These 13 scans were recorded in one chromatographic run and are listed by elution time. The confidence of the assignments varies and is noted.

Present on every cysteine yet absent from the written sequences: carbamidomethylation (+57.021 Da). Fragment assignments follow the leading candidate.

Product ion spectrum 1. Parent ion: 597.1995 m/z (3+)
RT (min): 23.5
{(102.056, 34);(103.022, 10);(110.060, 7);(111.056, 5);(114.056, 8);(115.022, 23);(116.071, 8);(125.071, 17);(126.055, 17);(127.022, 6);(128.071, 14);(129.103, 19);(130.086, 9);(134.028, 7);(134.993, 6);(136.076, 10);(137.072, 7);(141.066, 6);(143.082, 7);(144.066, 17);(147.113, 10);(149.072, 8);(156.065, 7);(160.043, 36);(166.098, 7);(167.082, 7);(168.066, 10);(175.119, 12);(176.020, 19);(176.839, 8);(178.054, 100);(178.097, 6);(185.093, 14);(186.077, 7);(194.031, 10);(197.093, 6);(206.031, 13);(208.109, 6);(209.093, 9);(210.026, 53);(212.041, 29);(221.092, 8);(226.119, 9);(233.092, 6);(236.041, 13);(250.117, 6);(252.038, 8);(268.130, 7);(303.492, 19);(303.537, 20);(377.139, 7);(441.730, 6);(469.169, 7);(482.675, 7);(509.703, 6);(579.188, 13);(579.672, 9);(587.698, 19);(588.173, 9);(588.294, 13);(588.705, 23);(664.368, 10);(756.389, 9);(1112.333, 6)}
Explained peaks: nothing assigned
Peptide candidates: unidentified

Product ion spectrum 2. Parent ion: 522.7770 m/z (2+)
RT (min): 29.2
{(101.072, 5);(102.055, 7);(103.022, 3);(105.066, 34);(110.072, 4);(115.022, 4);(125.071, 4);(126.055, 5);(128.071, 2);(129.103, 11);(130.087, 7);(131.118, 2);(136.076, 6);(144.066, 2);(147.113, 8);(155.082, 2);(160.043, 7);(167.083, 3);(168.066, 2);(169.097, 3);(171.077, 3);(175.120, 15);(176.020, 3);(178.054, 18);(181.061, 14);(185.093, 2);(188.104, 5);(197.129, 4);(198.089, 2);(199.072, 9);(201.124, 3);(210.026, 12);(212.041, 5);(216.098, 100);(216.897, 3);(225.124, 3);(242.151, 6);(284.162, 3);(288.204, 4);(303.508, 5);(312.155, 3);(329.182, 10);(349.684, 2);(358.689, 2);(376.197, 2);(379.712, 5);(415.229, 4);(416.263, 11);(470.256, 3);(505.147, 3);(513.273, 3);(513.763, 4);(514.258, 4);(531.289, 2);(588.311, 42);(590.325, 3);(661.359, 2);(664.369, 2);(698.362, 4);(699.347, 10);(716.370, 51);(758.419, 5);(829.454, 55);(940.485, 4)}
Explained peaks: 216.098 is b2; 829.454 is y7; 716.370 is y6; 588.311 is y5; 175.120 is y1; 416.263 is y3; 329.182 is b3; 699.347 is y6-NH3; 199.072 is b2-NH3; 242.151 is int(QI); 101.072 is Imm-Q; 188.104 is a2; 514.258 is b5; 288.204 is y2; 940.485 is y8-NH3; 415.229 is y7++; 698.362 is y6-H2O; 470.256 is y8-H2O++; 312.155 is b3-NH3; 358.689 is y6++; 349.684 is y6-H2O++; 531.289 is y4; 198.089 is b2-H2O
Peptide candidates:
#1 SQIQGDQLR [0.99]
Formula: C42H73N15O16; Matched intensity: 61%; Bonds covered: 7 of 8

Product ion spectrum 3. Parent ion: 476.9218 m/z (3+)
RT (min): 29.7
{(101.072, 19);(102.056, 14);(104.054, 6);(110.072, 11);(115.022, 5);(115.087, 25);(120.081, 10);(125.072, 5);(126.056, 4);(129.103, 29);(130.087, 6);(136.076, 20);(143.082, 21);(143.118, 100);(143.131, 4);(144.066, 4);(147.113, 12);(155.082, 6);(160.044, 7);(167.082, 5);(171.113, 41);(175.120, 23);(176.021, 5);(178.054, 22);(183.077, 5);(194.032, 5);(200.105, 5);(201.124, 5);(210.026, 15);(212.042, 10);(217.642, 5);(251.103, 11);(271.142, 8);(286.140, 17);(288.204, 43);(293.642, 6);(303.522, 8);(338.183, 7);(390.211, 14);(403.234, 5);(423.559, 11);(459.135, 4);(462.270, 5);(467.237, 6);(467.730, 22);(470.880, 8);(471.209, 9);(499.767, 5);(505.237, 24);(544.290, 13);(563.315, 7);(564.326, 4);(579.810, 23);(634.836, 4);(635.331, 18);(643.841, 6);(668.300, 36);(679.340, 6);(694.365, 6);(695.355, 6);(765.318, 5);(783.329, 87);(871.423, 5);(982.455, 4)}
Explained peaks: 288.204 is y2; 115.087 is a2; 175.120 is y1; 579.810 is y10++; 143.082 is b2; 101.072 is Imm-Q; 635.331 is y11-NH3++; 102.056 is Imm-E; 544.290 is y9++; 271.142 is b3; 643.841 is y11++; 499.767 is y8-H2O++; 403.234 is y3; 125.072 is b2-H2O; 634.836 is y11-H2O++
Peptide candidates:
#1 AAQAAEQEKVDLR [0.99]
Formula: C59H101N19O22; Matched intensity: 26%; Bonds covered: 6 of 12

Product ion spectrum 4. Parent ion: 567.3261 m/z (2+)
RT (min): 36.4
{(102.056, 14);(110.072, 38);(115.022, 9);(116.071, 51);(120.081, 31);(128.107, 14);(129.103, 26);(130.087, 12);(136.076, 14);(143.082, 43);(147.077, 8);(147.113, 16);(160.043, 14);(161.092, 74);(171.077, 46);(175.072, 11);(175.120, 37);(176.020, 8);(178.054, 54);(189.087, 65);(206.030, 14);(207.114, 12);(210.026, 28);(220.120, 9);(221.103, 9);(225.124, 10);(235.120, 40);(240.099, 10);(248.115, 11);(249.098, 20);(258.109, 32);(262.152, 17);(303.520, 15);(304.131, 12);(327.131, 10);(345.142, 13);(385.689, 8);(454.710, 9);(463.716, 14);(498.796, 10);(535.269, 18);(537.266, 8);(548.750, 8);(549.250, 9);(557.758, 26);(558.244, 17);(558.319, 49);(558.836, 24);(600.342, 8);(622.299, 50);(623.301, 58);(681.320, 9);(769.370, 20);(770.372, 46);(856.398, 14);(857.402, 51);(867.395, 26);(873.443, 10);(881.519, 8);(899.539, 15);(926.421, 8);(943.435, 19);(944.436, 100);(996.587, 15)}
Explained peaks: 558.319 is precursor-H2O++; 235.120 is b2; 110.072 is Imm-H; 175.120 is y1; 996.587 is y10; 899.539 is y9; 498.796 is y10++; 600.342 is y6; 881.519 is y9-H2O
Peptide candidates:
#1 HPSVLLGASPR [0.60]

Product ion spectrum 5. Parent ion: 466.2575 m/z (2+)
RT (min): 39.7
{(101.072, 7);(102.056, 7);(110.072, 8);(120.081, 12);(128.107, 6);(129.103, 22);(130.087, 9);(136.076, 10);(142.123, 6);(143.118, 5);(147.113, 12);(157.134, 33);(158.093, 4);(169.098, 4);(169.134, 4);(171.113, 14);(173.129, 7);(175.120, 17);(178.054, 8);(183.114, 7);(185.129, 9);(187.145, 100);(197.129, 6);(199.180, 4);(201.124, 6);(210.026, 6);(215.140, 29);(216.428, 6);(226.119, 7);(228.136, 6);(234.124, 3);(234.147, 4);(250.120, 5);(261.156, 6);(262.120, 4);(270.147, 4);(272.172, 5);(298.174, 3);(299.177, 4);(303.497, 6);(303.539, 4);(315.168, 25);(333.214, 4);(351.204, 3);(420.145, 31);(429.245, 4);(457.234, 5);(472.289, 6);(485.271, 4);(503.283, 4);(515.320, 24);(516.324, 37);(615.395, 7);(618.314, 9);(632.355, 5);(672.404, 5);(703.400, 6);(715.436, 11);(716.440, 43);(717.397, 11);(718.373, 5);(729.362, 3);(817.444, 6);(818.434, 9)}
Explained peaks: 187.145 is a2; 215.140 is b2; 129.103 is y1-H2O; 147.113 is y1; 130.087 is y1-NH3; 818.434 is y7; 618.314 is y5; 102.056 is Imm-E; 261.156 is y2; 197.129 is b2-H2O; 457.234 is int(VDLE); 485.271 is y4-H2O; 503.283 is y4
Peptide candidates:
#1 LTVDLENK [0.90]
Formula: C40H70N10O15; Matched intensity: 32%; Bonds covered: 6 of 7

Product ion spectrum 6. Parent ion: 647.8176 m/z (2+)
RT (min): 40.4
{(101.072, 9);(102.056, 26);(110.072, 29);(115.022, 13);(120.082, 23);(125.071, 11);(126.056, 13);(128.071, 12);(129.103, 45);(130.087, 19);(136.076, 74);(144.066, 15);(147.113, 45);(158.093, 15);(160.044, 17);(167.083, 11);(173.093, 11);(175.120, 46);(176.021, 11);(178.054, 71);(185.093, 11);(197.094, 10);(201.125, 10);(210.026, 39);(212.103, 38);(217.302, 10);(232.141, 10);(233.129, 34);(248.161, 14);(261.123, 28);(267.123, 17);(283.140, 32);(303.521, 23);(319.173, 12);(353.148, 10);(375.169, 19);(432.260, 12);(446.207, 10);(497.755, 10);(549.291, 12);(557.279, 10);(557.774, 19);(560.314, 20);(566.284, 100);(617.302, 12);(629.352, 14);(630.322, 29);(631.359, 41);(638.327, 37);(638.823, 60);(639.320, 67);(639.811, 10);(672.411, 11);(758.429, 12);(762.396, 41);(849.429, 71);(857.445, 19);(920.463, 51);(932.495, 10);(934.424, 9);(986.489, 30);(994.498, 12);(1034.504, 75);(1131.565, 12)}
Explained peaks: 566.284 is y11++; 1034.504 is y10; 136.076 is Imm-Y; 849.429 is y8; 920.463 is y9; 175.120 is y1; 631.359 is y6; 762.396 is y7; 212.103 is int(PN); 233.129 is a2; 283.140 is int(PNA); 261.123 is b2; 560.314 is y5; 375.169 is b3; 557.774 is y11-NH3++; 158.093 is y1-NH3; 432.260 is y4; 1131.565 is y11; 319.173 is y3; 446.207 is b4; 232.141 is y2; 557.279 is y11-H2O++; 201.125 is int(LS); 101.072 is Imm-Q
Peptide candidates:
#1 YPNASMAQLSGR [0.99]
Formula: C54H87N17O18S; Matched intensity: 48%; Bonds covered: 11 of 11

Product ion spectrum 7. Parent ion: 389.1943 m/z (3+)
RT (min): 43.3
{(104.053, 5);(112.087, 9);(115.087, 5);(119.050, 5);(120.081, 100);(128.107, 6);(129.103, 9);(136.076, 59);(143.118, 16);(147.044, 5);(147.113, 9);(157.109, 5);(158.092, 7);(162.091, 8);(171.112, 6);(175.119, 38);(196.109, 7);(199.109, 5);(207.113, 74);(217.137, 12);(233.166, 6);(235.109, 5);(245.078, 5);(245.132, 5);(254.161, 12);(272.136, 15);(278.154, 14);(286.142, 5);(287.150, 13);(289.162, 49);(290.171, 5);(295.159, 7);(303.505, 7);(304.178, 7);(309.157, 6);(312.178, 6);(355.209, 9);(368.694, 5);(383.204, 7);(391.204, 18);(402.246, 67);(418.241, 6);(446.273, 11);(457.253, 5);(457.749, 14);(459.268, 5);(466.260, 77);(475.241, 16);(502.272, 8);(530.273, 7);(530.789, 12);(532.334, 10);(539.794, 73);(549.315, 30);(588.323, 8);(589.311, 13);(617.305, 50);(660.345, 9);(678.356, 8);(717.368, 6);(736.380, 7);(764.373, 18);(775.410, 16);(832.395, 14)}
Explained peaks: 136.076 is Imm-Y; 175.119 is y1; 475.241 is y3; 832.395 is y6; 112.087 is Imm-R-NH3; 588.323 is y4; 158.092 is y1-NH3; 312.178 is y2; 717.368 is y5; 157.109 is y1-H2O
Peptide candidates:
#1 YGLDEIYHR [0.90]
Formula: C53H76N14O16; Matched intensity: 16%; Bonds covered: 6 of 8
Looks chimeric with: SFRPEFLNR (3+), giving 235.109 is b2; 289.162 is y2; 402.246 is y3; 549.315 is y4; 617.305 is b5; 678.356 is y5; 764.373 is b6; 775.410 is y6

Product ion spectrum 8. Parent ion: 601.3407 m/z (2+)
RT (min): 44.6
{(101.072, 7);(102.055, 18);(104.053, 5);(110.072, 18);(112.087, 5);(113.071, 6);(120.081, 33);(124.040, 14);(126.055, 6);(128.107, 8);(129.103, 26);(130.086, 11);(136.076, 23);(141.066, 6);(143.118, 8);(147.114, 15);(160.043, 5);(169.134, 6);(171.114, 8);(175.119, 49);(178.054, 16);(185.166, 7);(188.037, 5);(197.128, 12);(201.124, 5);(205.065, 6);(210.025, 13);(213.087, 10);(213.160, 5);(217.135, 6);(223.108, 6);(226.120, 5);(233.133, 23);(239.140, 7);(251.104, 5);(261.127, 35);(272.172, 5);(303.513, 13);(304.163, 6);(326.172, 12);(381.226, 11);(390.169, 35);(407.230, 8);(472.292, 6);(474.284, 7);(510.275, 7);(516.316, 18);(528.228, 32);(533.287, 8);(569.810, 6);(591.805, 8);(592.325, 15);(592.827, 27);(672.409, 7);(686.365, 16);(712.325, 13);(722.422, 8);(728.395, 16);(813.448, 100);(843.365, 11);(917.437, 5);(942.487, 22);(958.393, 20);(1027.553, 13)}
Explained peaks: 175.119 is y1; 120.081 is Imm-F; 592.827 is precursor-NH3++; 102.055 is Imm-E; 516.316 is y4; 728.395 is y6; 686.365 is b6; 1027.553 is b9; 326.172 is int(PDL); 474.284 is b4; 304.163 is y2; 112.087 is Imm-R-NH3
Peptide candidates:
#1 FGIRPDLVER [0.90]
Formula: C54H88N16O15; Matched intensity: 25%; Bonds covered: 4 of 9

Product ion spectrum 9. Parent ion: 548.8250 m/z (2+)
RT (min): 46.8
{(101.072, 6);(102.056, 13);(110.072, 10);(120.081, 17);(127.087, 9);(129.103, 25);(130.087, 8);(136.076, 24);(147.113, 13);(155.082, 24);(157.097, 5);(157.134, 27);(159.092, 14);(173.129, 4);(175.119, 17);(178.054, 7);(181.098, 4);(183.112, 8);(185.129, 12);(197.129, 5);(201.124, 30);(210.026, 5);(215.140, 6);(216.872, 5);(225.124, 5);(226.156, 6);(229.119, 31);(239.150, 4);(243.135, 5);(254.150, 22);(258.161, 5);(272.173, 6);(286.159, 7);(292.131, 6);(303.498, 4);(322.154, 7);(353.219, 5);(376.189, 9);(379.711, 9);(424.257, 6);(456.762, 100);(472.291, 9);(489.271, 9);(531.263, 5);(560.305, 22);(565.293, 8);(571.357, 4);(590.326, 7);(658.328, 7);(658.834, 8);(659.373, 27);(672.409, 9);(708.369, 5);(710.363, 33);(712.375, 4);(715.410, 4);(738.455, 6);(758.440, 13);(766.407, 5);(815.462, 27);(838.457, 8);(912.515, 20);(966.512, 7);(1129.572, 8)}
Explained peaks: 456.762 is y9++; 157.134 is a2; 815.462 is y8; 659.373 is y6; 129.103 is y1-H2O; 254.150 is int(PGV); 560.305 is y5; 912.515 is y9; 758.440 is y7; 147.113 is y1; 185.129 is b2; 489.271 is y4; 376.189 is y3; 130.087 is y1-NH3; 424.257 is int(PGVVA); 353.219 is int(PGVV)
Peptide candidates:
#1 ALPGVVALNDK [0.99]
Formula: C49H85N13O15; Matched intensity: 44%; Bonds covered: 8 of 10

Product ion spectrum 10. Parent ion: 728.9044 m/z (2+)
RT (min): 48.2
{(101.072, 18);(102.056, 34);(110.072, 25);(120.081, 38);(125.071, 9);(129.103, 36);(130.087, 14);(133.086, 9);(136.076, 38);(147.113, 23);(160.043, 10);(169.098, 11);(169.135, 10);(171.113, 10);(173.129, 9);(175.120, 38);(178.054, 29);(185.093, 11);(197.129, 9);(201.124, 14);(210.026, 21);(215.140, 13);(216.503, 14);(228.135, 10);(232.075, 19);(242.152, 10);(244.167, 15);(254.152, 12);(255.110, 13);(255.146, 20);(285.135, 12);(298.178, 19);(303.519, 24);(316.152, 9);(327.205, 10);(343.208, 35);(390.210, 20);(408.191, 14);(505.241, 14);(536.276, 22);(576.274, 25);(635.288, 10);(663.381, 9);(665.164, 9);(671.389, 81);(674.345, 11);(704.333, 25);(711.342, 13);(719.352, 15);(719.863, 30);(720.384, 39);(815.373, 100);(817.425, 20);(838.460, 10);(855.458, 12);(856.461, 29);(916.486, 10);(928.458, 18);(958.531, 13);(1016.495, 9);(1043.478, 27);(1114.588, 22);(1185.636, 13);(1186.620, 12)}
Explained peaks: 671.389 is y11++; 720.384 is precursor-NH3++; 136.076 is Imm-Y; 175.120 is y1; 343.208 is y3; 102.056 is Imm-E; 1114.588 is b9; 255.146 is y2-NH3; 958.531 is y8; 1185.636 is b10; 255.110 is b2-NH3
Peptide candidates:
#1 DRLNPLYLEAPR [0.90]
Formula: C65H105N19O19; Matched intensity: 27%; Bonds covered: 5 of 11

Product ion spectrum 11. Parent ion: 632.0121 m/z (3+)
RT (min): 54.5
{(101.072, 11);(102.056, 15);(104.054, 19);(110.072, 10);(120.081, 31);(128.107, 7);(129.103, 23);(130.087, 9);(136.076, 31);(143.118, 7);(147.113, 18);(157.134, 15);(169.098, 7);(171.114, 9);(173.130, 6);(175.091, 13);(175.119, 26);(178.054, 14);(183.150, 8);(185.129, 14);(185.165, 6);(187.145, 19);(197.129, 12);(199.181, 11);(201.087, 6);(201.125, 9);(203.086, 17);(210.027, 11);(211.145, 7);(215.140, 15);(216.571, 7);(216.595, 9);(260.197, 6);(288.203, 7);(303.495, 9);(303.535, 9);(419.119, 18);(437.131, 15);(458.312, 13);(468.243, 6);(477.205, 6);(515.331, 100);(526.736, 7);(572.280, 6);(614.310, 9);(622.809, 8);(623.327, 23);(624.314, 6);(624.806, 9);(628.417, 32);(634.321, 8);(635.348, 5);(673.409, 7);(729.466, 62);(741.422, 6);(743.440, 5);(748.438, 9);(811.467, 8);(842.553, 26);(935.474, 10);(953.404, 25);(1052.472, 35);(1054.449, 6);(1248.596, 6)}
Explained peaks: 515.331 is y5; 729.466 is y7; 1052.472 is b10; 628.417 is y6; 136.076 is Imm-Y; 842.553 is y8; 175.119 is y1; 953.404 is b9; 104.054 is Imm-M; 187.145 is int(IT-CO); 203.086 is b2; 102.056 is Imm-E; 215.140 is int(IT); 458.312 is y4; 175.091 is a2; 197.129 is int(IT-H2O); 624.806 is b12-H2O++; 171.114 is int(AV); 288.203 is y2; 143.118 is int(AV-CO); 526.736 is b10++; 201.087 is int(AE); 477.205 is b9++; 1248.596 is b12-H2O
Peptide candidates:
#1 MAESGKYDAVITLGAVIR [0.99]
Formula: C83H140N22O26S; Matched intensity: 56%; Bonds covered: 9 of 17

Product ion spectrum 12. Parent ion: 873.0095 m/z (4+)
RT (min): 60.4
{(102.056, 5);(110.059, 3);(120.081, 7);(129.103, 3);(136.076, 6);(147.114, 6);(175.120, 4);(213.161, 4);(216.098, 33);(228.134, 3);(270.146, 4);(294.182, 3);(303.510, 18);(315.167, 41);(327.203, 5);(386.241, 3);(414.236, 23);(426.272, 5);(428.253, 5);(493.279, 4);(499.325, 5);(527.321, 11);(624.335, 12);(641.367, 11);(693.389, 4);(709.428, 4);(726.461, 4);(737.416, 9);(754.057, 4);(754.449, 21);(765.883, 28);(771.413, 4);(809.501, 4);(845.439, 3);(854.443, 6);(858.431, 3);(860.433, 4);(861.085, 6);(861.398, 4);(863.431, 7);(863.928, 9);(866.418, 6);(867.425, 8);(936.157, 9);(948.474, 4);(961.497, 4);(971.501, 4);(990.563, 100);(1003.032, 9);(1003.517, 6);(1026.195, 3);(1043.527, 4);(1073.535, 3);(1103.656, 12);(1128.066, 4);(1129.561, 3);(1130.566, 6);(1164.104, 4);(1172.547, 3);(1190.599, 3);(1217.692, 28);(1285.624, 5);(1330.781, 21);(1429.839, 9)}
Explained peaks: nothing assigned
Peptide candidates: none found

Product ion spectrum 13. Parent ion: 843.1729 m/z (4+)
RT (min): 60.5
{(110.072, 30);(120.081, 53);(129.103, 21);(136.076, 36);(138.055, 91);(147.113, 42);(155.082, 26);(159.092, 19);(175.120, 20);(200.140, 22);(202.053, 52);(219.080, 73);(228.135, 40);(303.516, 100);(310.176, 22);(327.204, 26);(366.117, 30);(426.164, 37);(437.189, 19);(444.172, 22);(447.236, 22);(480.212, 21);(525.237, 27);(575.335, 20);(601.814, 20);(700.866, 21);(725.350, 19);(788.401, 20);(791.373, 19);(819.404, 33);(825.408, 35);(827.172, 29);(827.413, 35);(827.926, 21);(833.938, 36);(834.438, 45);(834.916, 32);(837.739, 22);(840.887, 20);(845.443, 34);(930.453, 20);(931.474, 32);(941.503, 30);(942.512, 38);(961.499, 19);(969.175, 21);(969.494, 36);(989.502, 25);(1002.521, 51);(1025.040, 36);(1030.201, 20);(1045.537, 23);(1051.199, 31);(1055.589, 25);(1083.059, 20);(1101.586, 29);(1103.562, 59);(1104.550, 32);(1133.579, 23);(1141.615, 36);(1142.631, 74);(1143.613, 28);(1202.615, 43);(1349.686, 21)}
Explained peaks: 219.080 is b2; 1103.562 is y9; 120.081 is Imm-F; 1202.615 is y10; 147.113 is y1; 136.076 is Imm-Y; 1025.040 is y17++; 825.408 is y27++++; 845.443 is y14++; 819.404 is y6; 931.474 is y23+++; 1051.199 is y26+++; 110.072 is Imm-H; 366.117 is b3; 827.172 is precursor-CH4SO++++; 155.082 is b2-CH4SO; 327.204 is int(VLN); 989.502 is y8; 447.236 is y3; 310.176 is y2; 1349.686 is y11; 969.175 is y24+++; 129.103 is y1-H2O; 840.887 is b14++; 601.814 is y10++; 575.335 is y4; 791.373 is b13++
Peptide candidates:
#1 AM[Oxidation]M[Oxidation]VLNYLHTDPYVINLFVNGIEDKHYK [0.99]
Formula: C154H233N37O44S2; Matched intensity: 41%; Bonds covered: 17 of 27

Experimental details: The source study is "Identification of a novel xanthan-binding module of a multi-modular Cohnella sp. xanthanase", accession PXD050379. Organism: Cohnella sp. Conditions of this sample: strain: 56 VKM B-36720; genome: JAZDQE000000000; material: culture supernatant (secretome); extract: in-gel tryptic digest. The protease here was trypsin. Spectra were recorded on Q Exactive HF using HCD fragmentation.